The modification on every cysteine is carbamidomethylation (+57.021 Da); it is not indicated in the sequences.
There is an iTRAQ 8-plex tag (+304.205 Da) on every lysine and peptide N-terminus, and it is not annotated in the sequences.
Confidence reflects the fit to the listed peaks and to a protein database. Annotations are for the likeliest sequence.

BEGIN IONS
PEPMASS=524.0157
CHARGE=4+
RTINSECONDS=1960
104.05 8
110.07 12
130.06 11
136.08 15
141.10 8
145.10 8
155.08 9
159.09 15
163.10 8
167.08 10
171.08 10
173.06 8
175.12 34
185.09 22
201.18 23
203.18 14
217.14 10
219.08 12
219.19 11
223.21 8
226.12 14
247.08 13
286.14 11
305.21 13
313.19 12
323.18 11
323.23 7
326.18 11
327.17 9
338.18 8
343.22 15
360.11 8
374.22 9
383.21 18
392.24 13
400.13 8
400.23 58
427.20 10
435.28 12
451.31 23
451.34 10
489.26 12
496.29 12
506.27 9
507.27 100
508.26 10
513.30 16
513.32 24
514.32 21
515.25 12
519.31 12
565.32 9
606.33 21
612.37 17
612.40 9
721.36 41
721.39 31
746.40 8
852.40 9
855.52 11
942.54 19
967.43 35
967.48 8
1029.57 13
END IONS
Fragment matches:
  104.05 M immonium
  155.08 internal-GP
  175.12 y1
  185.09 internal-PS
  305.21 intact tag
  326.18 y3-17
  392.24 b1
  400.23 y4
  489.26 b2-18
  496.29 y5-17
  507.27 b2
  513.32 y5
  515.25 internal-PSSATA
  606.33 b3
  612.37 y6
  721.36 b4
  852.40 b5
  855.52 y9
  942.54 y10
  967.43 b6
  1029.57 y11
Possible identities: {"SDVDMDPSSATAVLGPAR": "99%"}
Chemical formula: C80[13C]7H145N24[15N]O32S; Cleavages seen: 13 of 17; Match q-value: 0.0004; Taxon: Felis catus; Stretches of unproven order: A10-A12, G15-A17

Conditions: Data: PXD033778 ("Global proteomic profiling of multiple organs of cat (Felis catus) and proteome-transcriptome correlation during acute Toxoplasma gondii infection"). Species sampled: Felis catus. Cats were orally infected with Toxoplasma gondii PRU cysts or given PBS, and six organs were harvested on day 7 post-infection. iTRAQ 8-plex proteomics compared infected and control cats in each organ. The sample was digested using trypsin. Instrument = TripleTOF 5600.